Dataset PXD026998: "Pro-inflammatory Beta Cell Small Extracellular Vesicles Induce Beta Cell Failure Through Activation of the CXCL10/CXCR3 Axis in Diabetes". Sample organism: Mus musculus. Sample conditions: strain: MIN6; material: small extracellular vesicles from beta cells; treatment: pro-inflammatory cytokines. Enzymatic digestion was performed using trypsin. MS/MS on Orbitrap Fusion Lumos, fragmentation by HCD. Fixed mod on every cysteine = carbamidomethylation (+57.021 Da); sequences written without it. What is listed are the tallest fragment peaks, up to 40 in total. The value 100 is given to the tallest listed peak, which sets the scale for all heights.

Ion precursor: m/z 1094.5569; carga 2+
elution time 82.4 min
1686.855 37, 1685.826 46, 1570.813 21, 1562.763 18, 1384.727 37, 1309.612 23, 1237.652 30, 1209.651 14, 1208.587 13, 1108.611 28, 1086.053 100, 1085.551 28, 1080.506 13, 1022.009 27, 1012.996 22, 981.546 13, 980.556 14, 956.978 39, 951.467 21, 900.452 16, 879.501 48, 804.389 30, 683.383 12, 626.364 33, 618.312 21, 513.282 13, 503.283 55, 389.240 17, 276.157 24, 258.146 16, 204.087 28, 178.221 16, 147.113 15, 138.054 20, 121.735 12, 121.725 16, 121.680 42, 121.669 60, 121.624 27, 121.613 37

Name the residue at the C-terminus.
Lysine, i.e. K.

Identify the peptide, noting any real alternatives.
VREQLGPVTQEFWDNLEK
Match probability: 99%

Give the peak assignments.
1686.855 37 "n/a", 1685.826 46 "b14", 1570.813 21 "b13", 1562.763 18 "y13", 1384.727 37 "b12", 1309.612 23 "y10", 1237.652 30 "b11", 1209.651 14 "n/a", 1208.587 13 "n/a", 1108.611 28 "b10", 1086.053 100 "p-NH3 2+", 1085.551 28 "p-H2O 2+", 1080.506 13 "y8", 1022.009 27 "n/a", 1012.996 22 "b17-NH3 2+", 981.546 13 "n/a", 980.556 14 "b9", 956.978 39 "b16 2+", 951.467 21 "y7", 900.452 16 "b15 2+", 879.501 48 "b8", 804.389 30 "y6", 683.383 12 "b6", 626.364 33 "b5", 618.312 21 "y5", 513.282 13 "b4", 503.283 55 "y4", 389.240 17 "y3", 276.157 24 "y2", 258.146 16 "y2-H2O", 204.087 28 "n/a", 178.221 16 "n/a", 147.113 15 "y1", 138.054 20 "n/a", 121.735 12 "n/a", 121.725 16 "n/a", 121.680 42 "n/a", 121.669 60 "n/a", 121.624 27 "n/a", 121.613 37 "n/a"

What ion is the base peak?
Ion: p-NH3 2+. m/z: 1086.053. Corresponds to the whole peptide after loss of ammonia.

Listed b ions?
b4, b5, b6, b8, b9, b10, b11, b12, b13, b14, b15 and b16.

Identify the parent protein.
Apolipoprotein A-I (APOA1, P15497, Bos taurus), residues 83 to 100.

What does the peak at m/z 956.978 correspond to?
Identity of m/z 956.978: b16 2+ - the first 16 residues (VREQLGPVTQEFWDNL), charge 2+.